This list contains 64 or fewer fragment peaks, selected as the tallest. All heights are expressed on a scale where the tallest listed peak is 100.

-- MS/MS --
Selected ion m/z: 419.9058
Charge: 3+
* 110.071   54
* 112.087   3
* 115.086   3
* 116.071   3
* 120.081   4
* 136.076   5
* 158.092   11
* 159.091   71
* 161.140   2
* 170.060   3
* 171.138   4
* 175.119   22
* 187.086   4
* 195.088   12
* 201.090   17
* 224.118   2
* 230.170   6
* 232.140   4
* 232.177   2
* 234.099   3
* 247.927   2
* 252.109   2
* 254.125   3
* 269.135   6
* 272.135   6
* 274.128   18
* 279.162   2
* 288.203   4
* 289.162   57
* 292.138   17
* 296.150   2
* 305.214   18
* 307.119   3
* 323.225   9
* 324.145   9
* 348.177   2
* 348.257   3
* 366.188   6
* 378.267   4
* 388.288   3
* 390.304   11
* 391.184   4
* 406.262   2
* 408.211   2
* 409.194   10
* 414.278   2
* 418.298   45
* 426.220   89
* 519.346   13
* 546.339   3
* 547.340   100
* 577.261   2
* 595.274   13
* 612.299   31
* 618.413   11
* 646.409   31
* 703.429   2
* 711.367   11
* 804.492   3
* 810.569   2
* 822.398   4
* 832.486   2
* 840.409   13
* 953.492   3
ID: [TMTpro]-LEVWHGGR (0.99)
Modifications: a TMTpro tag on the N-terminus
Elemental formula: C51[13C]7H89N15[15N]2O14
Theoretical neutral mass: 1256.6950 Da
Bond coverage: 7 of 7
Protein's organism: Mus musculus
Peaks accounted for: b2 = 547.340, y4 = 426.220, imm. W = 159.091, y3 = 289.162, imm. H = 110.071, b1 = 418.298, b3 = 646.409, y5 = 612.299, y1 = 175.119, tag ion = 305.214, y5-NH3 = 595.274, a2 = 519.346, y7 = 840.409, internal-HG = 195.088, a3 = 618.413, y1-NH3 = 158.092, a1 = 390.304, y6 = 711.367, y4-NH3 = 409.194, internal-WH = 324.145, y3-NH3 = 272.135, y2 = 232.140, y7-H2O = 822.398, imm. R-NH3 = 112.087, a4 = 804.492, b4 = 832.486, internal-HGG = 252.109, internal-WH-CO = 296.150, y4-H2O = 408.211

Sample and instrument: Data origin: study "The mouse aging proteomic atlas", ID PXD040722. Organism of origin: Mus musculus. Conditions of this sample: strain: C57BL/6J; genotype: wild type; mixed in run: ages 6, 15, 24 and 30 months. The proteins underwent trypsin digestion. For these measurements the instrument was Orbitrap Fusion Lumos.